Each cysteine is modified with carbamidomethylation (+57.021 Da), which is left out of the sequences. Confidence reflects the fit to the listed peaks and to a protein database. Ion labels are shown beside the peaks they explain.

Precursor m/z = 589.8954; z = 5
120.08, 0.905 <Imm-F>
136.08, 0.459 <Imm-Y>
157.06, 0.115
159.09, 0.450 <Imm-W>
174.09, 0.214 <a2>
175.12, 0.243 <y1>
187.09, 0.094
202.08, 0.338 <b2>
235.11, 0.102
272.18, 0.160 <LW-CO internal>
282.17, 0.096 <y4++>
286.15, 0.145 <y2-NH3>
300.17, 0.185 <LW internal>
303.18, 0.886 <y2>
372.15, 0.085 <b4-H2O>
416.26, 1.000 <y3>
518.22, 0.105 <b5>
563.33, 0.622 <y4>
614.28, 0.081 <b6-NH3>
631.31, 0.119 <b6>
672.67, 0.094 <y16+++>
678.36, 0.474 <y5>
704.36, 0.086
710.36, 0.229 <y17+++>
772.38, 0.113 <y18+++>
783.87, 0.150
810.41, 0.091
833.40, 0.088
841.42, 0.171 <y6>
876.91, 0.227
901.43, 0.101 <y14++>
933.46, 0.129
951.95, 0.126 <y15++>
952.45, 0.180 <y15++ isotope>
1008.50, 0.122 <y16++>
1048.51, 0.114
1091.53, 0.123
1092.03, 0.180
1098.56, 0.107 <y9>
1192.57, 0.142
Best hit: NSSTQLWLITHYHEHGSLYDFLQR
Probability correct: 99%
Other contenders: nothing close
Mods: none
Calculated mass: 2944.4256 Da
Precursor error: +5.1 ppm
Intensity explained: 83%
Protein's organism: Homo sapiens
Observed mass: 2944.441 Da
Stretches of unproven order: N1-S2, S3-Q5, H11-H15, G16-L18

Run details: Derived from Homo sapiens. Protein cleavage by trypsin. Fragment ions were generated by HCD.